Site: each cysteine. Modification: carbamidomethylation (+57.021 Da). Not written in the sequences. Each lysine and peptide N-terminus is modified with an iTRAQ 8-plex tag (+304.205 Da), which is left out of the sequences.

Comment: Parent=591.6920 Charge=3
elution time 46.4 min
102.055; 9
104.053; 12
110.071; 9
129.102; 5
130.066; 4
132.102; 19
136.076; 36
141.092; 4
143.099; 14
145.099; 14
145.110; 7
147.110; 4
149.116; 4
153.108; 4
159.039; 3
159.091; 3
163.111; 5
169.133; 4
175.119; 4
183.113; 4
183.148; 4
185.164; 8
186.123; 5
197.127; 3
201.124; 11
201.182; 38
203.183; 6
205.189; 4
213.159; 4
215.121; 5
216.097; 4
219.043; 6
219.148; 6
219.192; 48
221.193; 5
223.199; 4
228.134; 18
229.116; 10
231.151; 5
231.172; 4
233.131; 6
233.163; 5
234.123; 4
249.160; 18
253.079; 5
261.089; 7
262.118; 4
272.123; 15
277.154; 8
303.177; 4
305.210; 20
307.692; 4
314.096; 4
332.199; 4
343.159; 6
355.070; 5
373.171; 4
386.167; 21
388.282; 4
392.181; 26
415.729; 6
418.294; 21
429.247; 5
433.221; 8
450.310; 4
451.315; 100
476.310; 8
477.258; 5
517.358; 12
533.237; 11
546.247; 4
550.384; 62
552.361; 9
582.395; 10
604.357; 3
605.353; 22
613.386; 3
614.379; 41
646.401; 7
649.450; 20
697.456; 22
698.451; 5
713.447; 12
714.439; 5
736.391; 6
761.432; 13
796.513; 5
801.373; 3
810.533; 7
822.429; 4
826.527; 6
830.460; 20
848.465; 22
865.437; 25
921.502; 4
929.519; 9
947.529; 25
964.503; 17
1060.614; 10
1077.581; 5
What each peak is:
- y(1) +K, 451.315
- y(2) +Y, 614.379
- y(2) 2+, 307.692
- y(3) +V, 713.447
- y(4) +L, 826.527
- b(1) +I, 418.294
- b(2) +V, 517.358
- b(3) +E, 646.401
- b(4) +D, 761.432
- b(5) +S, 848.465
- b(6) +V, 947.529
- b(7) +L, 1060.614
- b(5)-H2O, 830.460
- b(6)-H2O, 929.519
- imm. E, 102.055
- imm. Y, 136.076
- cleaved tag, 305.210
Possible peptides:
* IVEDSVLVYK (99%)
PTMs: only the fixed ones; Chemical formula: C68[13C]14H137N17[15N]2O23; Theoretical neutral mass: 1772.0545 Da; Error: -0.2 ppm; Share of listed intensity explained: 33%; Cleavages seen: 9 of 9; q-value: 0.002; Protein match: nicotinamidase (C7M84_000007, A0A423TXX2); Position in protein: 210-219; Residues the ladder does not order: none

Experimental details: The sample under study is from Penaeus vannamei. The sample: material: hepatopancreas; treatment: white spot syndrome virus infection; time: 12 h post infection. Digestion protease: trypsin. Instrument = Q Exactive HF.